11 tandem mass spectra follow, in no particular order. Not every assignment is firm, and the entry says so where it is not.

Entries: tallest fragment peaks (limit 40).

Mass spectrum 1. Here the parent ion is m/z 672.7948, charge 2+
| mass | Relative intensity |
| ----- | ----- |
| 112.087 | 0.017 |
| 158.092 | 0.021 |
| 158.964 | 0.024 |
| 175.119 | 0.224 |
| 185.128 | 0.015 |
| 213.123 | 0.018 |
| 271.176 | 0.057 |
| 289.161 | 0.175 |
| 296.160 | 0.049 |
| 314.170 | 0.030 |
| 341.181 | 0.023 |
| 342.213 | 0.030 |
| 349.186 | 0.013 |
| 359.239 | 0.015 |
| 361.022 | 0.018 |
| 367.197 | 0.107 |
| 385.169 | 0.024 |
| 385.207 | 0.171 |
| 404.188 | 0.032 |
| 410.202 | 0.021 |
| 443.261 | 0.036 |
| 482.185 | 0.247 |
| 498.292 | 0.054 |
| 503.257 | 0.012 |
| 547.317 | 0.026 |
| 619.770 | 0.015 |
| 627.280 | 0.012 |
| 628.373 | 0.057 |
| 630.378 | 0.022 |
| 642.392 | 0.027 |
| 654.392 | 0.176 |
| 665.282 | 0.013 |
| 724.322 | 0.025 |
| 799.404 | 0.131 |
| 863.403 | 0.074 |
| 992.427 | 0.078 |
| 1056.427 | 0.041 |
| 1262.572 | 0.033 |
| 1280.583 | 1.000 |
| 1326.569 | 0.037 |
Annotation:
- y1, 175.119
- y3, 289.161
- y4, 404.188
- y5, 503.257
- y9, 863.403
- b5, 482.185
- b11, 1056.427
- y1-17, 158.092
- y9-64, 799.404
- b11-64, 992.427
- internal VVD, 314.170
- imm R-17, 112.087
Sequences that fit:
#1 VSTGDGGM(+15.99)VVDGGR with a sodium ion in place of a proton (+21.982 Da) (unlocalised) 0.40
#2 something else 0.60

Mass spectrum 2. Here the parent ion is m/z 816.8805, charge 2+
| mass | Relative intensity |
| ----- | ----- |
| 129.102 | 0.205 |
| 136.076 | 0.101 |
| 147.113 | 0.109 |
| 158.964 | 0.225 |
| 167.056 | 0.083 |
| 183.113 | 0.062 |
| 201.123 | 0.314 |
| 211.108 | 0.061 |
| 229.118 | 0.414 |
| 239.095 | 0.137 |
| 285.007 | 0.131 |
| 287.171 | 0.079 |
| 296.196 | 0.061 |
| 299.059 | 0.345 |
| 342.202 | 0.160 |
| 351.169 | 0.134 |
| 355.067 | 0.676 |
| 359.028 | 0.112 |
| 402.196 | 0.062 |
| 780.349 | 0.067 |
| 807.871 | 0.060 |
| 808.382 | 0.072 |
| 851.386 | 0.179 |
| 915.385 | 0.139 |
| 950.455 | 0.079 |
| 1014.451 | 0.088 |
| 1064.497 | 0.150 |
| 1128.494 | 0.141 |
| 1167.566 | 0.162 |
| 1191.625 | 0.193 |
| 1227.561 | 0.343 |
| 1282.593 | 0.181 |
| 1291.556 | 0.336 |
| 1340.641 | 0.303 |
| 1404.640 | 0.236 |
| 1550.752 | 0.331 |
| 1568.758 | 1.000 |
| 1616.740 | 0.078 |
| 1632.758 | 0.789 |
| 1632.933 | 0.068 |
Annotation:
- y1, 147.113
- y3, 351.169
- y8, 915.385
- y9, 1014.451
- y10, 1128.494
- y11, 1291.556
- y12, 1404.640
- b2, 229.118
- b3, 342.202
- b10, 1167.566
- b11, 1282.593
- y1-18, 129.102
- y3-64, 287.171
- y4-64, 402.196
- y7-64, 780.349
- y8-64, 851.386
- y9-64, 950.455
- y10-64, 1064.497
- y11-64, 1227.561
- y12-64, 1340.641
- b2-18, 211.108
- a2, 201.123
- p-18(2+), 807.871
- p, 1632.758
- imm Y, 136.076
Sequences that fit:
#1 EVIYNVALQDDGM(+15.99)K plus a sodium ion in place of a proton (+21.982 Da), site not determined 0.90

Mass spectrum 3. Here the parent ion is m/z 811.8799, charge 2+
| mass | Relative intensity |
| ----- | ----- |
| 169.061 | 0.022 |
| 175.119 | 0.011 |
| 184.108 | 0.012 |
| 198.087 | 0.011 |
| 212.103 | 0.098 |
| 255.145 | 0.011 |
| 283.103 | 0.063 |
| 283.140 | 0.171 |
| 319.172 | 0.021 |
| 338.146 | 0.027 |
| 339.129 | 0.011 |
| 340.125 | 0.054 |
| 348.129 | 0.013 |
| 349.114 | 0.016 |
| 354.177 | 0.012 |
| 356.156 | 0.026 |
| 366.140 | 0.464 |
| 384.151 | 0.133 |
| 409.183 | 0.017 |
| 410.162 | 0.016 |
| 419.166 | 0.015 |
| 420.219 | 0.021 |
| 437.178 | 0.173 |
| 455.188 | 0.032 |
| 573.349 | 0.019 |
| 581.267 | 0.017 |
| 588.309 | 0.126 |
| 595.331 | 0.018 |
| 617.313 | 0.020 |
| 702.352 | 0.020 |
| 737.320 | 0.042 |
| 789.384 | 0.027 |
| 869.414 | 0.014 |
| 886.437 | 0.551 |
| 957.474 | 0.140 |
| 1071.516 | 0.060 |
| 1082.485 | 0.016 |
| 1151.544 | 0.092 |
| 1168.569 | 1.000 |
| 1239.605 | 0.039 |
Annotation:
- y1, 175.119
- y3, 319.172
- y4, 420.219
- y6, 588.309
- y7, 702.352
- y8, 789.384
- y9, 886.437
- y10, 957.474
- y11, 1071.516
- y12, 1168.569
- y13, 1239.605
- b2, 169.061
- b3, 283.103
- b4, 384.151
- b5, 455.188
- b8, 737.320
- y9-17, 869.414
- y12-17, 1151.544
- b4-18, 366.140
- b5-18, 437.178
- a4, 356.156
- internal PN-28, 184.108
- internal PN, 212.103
- internal APN, 283.140
- internal APNA, 354.177
- internal PNAPSN, 581.267
Sequences that fit:
#1 AN(-17.03)NTAPNAPSNPATGSR 0.55
#2 ANN(-17.03)TAPNAPSNPATGSR 0.15
#3 something else 0.30
The doubt is over which residue is modified.

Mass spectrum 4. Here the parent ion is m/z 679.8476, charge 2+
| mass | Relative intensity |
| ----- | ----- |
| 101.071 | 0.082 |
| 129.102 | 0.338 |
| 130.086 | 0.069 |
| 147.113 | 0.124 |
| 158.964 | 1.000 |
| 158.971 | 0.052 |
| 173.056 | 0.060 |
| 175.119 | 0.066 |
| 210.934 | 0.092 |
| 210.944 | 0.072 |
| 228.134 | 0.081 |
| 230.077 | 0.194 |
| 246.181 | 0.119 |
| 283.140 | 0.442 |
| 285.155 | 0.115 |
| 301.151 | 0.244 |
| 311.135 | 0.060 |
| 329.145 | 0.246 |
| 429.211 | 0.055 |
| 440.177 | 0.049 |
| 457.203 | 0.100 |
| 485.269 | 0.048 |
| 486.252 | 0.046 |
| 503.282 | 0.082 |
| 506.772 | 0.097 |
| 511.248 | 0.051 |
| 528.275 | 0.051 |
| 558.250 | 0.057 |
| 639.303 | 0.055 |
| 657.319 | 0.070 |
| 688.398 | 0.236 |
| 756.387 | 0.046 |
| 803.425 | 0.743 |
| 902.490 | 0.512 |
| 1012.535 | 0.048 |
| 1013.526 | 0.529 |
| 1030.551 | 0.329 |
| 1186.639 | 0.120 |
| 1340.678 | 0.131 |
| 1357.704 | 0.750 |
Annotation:
- y1, 147.113
- y2, 246.181
- y4, 503.282
- y6, 688.398
- y7, 803.425
- y8, 902.490
- y9, 1030.551
- y11, 1186.639
- b2, 173.056
- b3, 230.077
- b4, 329.145
- b5, 457.203
- y1-18, 129.102
- y1-17, 130.086
- y4-18, 485.269
- y4-17, 486.252
- y9-18, 1012.535
- y9-17, 1013.526
- y9-18(2+), 506.772
- b4-18, 311.135
- b5-17, 440.177
- a4, 301.151
- a5, 429.211
- internal VQ, 228.134
- internal GVQ, 285.155
- imm Q, 101.071
Sequences that fit:
#1 GDGVQVDGKQEVK 0.99

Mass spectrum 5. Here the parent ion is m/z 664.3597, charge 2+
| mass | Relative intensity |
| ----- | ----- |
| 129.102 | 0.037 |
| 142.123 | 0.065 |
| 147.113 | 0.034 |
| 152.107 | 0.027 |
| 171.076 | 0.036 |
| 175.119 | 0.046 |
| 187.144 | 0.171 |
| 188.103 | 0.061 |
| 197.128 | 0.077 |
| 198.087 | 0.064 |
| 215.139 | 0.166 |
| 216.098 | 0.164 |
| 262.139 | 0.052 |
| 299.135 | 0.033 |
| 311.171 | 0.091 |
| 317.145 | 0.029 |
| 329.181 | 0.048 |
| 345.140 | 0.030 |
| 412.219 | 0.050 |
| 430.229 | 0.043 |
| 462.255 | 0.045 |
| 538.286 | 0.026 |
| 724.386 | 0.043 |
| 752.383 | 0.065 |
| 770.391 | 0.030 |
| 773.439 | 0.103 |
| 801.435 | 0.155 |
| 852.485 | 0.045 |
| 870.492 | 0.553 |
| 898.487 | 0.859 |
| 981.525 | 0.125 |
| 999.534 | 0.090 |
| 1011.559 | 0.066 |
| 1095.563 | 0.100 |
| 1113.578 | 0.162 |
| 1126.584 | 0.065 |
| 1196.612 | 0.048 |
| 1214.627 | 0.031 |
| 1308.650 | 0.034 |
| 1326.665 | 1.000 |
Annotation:
- y1, 147.113
- y2, 262.139
- y4, 462.255
- y7, 801.435
- y8, 898.487
- y9, 999.534
- y10, 1113.578
- y11, 1214.627
- b2, 215.139
- b3, 329.181
- b4, 430.229
- y1-18, 129.102
- y9-18, 981.525
- y10-18, 1095.563
- y11-18, 1196.612
- b2-18, 197.128
- b3-18, 311.171
- b4-18, 412.219
- a2, 187.144
- internal TN-28, 188.103
- internal TN-18, 198.087
- internal TN, 216.098
- internal TNT-18, 299.135
- internal TNT, 317.145
- internal PPT(+27.99)LT, 538.286
Sequences that fit:
#1 LTNTPPT(+27.99)LTVDK 0.85
#2 something else 0.15

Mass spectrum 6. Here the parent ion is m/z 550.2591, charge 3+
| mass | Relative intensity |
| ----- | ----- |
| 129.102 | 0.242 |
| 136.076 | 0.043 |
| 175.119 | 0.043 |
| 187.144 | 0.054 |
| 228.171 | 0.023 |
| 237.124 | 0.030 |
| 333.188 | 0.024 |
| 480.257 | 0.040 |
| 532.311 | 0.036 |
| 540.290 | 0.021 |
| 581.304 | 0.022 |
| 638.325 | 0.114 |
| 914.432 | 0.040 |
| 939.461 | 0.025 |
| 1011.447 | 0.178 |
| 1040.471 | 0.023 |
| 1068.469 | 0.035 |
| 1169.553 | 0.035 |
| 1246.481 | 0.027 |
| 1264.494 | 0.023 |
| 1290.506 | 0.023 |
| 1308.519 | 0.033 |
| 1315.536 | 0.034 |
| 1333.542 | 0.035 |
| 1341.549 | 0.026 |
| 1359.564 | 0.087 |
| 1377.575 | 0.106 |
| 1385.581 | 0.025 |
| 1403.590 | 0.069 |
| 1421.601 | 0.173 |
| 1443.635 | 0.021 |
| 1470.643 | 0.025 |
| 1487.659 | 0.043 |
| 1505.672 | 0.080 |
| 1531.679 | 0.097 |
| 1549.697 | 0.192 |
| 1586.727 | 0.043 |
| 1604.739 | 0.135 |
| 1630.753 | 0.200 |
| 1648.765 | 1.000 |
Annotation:
- y1, 175.119
- y3, 333.188
- y4, 480.257
- y5, 581.304
- y6, 638.325
- y12, 1308.519
- y13, 1421.601
- y14, 1549.697
- b2, 228.171
- b9, 1011.447
- b10, 1068.469
- y12-18, 1290.506
- y13-18, 1403.590
- y14-18, 1531.679
- a10, 1040.471
- p, 1648.765
- imm Y, 136.076
Sequences that fit:
#1 VKIEYAGPDGTFGTR plus a calcium ion in place of two protons (+37.947 Da), site not determined 0.90

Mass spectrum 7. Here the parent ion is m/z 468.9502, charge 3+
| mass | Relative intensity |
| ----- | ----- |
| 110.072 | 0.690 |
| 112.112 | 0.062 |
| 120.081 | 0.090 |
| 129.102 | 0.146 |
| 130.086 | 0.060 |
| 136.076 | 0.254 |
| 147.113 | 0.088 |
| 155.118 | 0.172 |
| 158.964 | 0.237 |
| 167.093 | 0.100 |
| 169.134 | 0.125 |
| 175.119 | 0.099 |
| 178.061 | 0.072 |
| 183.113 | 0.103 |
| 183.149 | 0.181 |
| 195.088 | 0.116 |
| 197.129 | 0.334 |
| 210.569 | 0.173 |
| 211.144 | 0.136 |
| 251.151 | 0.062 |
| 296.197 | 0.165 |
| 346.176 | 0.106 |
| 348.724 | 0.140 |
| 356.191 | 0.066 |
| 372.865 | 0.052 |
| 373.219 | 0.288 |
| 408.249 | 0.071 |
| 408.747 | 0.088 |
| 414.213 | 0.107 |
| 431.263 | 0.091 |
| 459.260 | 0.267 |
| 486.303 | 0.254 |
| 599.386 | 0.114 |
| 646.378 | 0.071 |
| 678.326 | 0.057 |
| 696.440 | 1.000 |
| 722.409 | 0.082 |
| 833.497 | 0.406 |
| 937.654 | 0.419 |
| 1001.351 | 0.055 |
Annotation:
- y1, 175.119
- y3, 373.219
- y4, 486.303
- y5, 599.386
- y6, 696.440
- y6(2+), 348.724
- y7, 833.497
- b2, 197.129
- b3, 296.197
- b4, 459.260
- y3-17, 356.191
- y7-18(2+), 408.249
- a1, 112.112
- a2, 169.134
- a4, 431.263
- internal PI-28, 183.149
- internal PI, 211.144
- internal IH, 251.151
- internal YIH, 414.213
- imm H, 110.072
- imm Y, 136.076
Sequences that fit:
#1 (+26.02)-LGVYIHPIIPTR 0.75
#2 something else 0.25

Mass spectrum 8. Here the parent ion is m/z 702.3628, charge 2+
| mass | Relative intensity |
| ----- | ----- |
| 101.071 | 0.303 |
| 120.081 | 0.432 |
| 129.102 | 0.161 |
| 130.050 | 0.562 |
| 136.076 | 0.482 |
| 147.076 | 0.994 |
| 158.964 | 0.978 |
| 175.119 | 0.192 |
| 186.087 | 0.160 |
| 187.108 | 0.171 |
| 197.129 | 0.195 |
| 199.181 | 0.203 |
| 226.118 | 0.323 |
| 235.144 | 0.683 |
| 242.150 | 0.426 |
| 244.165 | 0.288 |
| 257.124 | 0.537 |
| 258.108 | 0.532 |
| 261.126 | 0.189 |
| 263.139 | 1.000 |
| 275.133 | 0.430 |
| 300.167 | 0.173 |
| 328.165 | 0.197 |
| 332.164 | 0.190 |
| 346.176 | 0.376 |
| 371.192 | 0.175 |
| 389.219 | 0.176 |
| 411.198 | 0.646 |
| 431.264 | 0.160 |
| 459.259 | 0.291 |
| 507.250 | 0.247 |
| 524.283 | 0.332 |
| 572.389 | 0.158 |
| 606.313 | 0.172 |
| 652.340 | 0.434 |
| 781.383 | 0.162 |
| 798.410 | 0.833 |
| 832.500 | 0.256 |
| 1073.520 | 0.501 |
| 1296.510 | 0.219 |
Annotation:
- y1, 147.076
- y2, 275.133
- y7, 798.410
- b2, 263.139
- b5, 606.313
- y1-17, 130.050
- y2-18, 257.124
- y2-17, 258.108
- y3-17, 371.192
- y7-17, 781.383
- b4-18, 459.259
- a2, 235.144
- internal QG, 186.087
- internal PQ, 226.118
- internal QL, 242.150
- internal PQGQ, 411.198
- internal PQGQL, 524.283
- internal PQGQLQ, 652.340
- imm Q, 101.071
- imm Y, 136.076
Sequences that fit:
#1 VYLTEPQGQLQQ 0.90

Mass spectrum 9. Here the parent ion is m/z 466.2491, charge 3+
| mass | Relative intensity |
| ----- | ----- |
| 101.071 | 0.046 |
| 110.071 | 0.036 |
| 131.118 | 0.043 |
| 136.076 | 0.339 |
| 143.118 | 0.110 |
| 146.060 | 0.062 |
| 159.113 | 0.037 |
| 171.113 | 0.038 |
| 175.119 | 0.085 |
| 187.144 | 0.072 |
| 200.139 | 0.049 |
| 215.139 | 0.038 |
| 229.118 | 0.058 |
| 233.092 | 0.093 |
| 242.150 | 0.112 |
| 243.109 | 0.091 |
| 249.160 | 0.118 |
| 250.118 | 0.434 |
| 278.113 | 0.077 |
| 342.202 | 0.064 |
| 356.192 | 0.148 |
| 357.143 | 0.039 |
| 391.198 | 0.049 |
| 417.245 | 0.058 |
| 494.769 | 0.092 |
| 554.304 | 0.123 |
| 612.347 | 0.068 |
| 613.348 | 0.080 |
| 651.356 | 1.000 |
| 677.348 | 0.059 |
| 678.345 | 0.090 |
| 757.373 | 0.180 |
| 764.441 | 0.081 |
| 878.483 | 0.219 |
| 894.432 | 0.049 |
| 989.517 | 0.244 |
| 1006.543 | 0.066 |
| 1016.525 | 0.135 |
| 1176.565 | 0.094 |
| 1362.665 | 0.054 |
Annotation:
- y1, 175.119
- y3, 417.245
- y4, 554.304
- y5, 651.356
- y6, 764.441
- y7, 878.483
- y8, 1006.543
- b2, 278.113
- b3, 391.198
- y8-17, 989.517
- y8-18(2+), 494.769
- a2, 250.118
- internal IQ, 242.150
- internal QN, 243.109
- internal IQN, 356.192
- imm Q, 101.071
- imm H, 110.071
- imm Y, 136.076
Sequences that fit:
#1 NYIQNIPHLER 0.99

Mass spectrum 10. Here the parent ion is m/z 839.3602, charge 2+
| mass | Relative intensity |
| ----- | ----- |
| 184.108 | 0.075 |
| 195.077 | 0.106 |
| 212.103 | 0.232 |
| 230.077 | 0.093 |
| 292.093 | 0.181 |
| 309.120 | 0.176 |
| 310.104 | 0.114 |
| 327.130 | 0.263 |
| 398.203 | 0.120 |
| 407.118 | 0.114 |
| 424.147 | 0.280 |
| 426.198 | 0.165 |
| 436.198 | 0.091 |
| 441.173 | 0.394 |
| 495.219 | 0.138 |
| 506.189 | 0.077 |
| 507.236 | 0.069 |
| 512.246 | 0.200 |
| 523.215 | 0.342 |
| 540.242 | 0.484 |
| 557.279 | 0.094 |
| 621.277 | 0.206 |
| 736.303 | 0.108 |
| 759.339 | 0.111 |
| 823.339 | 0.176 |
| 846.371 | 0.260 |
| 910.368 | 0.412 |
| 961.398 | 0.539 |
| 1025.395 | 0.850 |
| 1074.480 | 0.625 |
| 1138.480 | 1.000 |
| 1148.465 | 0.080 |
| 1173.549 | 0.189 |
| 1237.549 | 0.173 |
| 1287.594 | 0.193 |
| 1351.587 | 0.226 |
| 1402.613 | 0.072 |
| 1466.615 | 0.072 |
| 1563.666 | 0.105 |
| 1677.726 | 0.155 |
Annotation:
- y4, 436.198
- y5, 507.236
- y6, 621.277
- y7, 736.303
- y8, 823.339
- y9, 910.368
- y10, 1025.395
- y11, 1138.480
- y12, 1237.549
- y13, 1351.587
- y14, 1466.615
- y15, 1563.666
- b2, 212.103
- b3, 327.130
- b4, 441.173
- b5, 540.242
- y6-64, 557.279
- y8-64, 759.339
- y9-64, 846.371
- y10-64, 961.398
- y11-64, 1074.480
- y12-64, 1173.549
- y13-64, 1287.594
- y14-64, 1402.613
- b2-17, 195.077
- b3-18, 309.120
- b3-17, 310.104
- b4-17, 424.147
- b5-17, 523.215
- a2, 184.108
- a5, 512.246
- internal DN, 230.077
- internal PDNV, 426.198
Sequences that fit:
#1 NPDNVIDSSDNAGM(+15.99)GR 0.99

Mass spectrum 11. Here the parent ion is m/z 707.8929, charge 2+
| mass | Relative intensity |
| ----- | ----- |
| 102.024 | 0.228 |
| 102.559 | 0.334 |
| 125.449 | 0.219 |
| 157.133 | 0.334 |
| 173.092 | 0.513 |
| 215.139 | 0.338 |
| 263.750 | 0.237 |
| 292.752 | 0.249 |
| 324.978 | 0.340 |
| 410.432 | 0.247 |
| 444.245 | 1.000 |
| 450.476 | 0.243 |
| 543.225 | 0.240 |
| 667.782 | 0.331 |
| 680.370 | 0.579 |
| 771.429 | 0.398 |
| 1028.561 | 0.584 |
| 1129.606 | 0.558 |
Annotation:
- y7, 771.429
- y10, 1028.561
- y11, 1129.606
- b2, 173.092
- b5, 444.245
- internal IT, 215.139
Sequences that fit:
#1 TAITGSLVLDPAEK 0.90

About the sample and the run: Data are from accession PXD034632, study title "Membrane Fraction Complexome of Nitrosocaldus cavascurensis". The specimen is from Candidatus Nitrosocaldus cavascurensis. Proteolysis: trypsin. Measured on Q Exactive HF. Processing: isotope clusters collapsed and converted to charge 1; other peaks left as measured.